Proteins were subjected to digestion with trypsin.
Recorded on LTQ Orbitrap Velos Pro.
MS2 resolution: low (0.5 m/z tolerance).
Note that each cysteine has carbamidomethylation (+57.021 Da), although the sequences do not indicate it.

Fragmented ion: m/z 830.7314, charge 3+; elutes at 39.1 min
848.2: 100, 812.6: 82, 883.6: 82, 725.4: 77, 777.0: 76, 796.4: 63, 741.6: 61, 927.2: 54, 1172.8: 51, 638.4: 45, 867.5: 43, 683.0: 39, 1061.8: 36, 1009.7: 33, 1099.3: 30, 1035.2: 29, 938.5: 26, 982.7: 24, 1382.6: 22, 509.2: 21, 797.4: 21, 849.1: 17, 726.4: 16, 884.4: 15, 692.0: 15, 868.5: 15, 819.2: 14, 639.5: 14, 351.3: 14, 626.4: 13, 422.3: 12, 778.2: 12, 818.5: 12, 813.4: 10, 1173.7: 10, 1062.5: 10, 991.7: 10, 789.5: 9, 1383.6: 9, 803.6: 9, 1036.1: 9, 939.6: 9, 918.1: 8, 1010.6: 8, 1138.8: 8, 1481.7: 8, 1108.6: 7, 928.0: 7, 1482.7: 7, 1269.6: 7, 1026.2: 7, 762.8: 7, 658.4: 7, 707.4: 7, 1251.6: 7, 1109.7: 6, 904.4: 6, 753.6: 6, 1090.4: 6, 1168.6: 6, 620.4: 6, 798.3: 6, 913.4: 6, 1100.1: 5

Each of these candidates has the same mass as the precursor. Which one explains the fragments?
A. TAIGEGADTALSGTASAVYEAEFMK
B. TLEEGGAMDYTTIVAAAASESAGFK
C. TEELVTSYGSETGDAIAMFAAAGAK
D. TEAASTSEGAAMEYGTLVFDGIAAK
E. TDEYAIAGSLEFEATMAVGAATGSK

Candidate B: TLEEGGAMDYTTIVAAAASESAGFK.

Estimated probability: 0.99
What each peak is: y3 (351.3), y4 (422.3), y5 (509.2), y6-H2O (620.4), b12-H2O(2+) (626.4), y6 (638.4), y6 isotope (639.5), b7 (658.4), b13-H2O(2+) (683.0), b13(2+) (692.0), y7-H2O (707.4), y7 (725.4), y7 isotope (726.4), b14(2+) (741.6), b15(2+) (777.0), b8 (789.5), y8 (796.4), y8 isotope (797.4), b16-H2O(2+) (803.6), b16(2+) (812.6), b17(2+) (848.2), y9 (867.5), y9 isotope (868.5), b18(2+) (883.6), b9 (904.4), b19-H2O(2+) (918.1), b19(2+) (927.2), y10 (938.5), y10 isotope (939.6), b20-H2O(2+) (982.7), b20(2+) (991.7), y21(2+) or y11 (1009.7), b21-H2O(2+) (1026.2), b21(2+) (1035.2), b22-H2O(2+) (1061.8), b23(2+) (1099.3), y12 (1108.6), y12 isotope (1109.7), y23(2+) (1138.8), b11 (1168.6), b24(2+) (1172.8), b12-H2O (1251.6), b12 (1269.6), b13 (1382.6), b13 isotope (1383.6), b14 (1481.7), b14 isotope (1482.7)